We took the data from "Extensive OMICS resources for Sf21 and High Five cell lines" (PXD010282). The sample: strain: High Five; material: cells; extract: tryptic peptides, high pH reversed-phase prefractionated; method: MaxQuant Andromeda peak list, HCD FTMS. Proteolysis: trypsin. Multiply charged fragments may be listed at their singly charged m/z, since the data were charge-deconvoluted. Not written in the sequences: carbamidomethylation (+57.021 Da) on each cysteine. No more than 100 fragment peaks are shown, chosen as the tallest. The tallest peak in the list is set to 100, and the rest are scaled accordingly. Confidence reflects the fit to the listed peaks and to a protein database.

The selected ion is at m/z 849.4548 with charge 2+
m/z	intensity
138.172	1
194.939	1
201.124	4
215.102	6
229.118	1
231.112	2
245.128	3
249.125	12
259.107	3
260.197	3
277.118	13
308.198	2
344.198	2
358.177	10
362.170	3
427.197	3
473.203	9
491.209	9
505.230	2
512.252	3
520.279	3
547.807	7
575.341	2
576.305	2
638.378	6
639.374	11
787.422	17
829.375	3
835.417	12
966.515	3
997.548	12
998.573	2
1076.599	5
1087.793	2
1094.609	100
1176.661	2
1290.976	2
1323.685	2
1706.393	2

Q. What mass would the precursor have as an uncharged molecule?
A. 1696.895 Da, where the mass equals 2 times (m/z − 1.00728).

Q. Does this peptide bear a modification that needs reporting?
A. No.

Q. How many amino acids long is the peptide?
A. 15 amino acid residues.

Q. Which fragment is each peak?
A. int. LS = 201.12 | int. VD = 215.10 | int. DI = 229.12 | a2 = 249.13 | b2-18 = 259.11 | y2 = 260.20 | b2 = 277.12 | int. IPP = 308.20 | b3-18 = 358.18 | int. FVD = 362.17 | b4-18 = 473.20 | b4 = 491.21 | int. PPLPD = 520.28 | y10^2 = 547.81 | y5 = 575.34 | y7 = 787.42 | y9 = 997.55 | y10-18 = 1076.60 | y10 = 1094.61 | b12 = 1323.69

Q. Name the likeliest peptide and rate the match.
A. EFVDIPPLPDLSDLK
Match confidence: high

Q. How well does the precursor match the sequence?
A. The error is +1.6 ppm relative to the theoretical m/z of 849.4535.

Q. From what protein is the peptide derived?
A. Uncharacterized protein LOC113494787 (LOC113494787, A0A7E5VL76, Trichoplusia ni), residues 412 to 426.

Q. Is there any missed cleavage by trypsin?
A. None present.

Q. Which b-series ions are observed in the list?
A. b2, b4 and b12.